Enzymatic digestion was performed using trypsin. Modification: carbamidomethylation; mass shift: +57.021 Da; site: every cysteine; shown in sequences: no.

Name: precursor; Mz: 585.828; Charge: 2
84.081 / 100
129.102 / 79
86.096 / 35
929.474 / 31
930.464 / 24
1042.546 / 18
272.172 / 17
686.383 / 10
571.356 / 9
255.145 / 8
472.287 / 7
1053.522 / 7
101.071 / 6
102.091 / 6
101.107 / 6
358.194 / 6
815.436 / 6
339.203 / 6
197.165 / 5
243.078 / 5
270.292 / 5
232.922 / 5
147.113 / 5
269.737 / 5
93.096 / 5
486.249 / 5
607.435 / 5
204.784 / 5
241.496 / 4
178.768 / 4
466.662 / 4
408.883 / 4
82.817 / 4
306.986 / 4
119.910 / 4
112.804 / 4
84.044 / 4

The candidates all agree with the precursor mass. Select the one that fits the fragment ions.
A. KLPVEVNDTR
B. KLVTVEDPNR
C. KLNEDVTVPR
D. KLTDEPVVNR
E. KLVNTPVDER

C, peptide KLNEDVTVPR.

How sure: 99%
Identified fragments:
* 84.081 = K-NH3 immonium
* 86.096 = L/I immonium
* 929.474 = y8
* 1042.546 = y9
* 272.172 = y2
* 686.383 = y6
* 571.356 = y5
* 255.145 = y2-NH3
* 472.287 = y4
* 101.107 = a1
* 815.436 = y7
* 339.203 = b3-NH3
* 84.044 = E-H2O immonium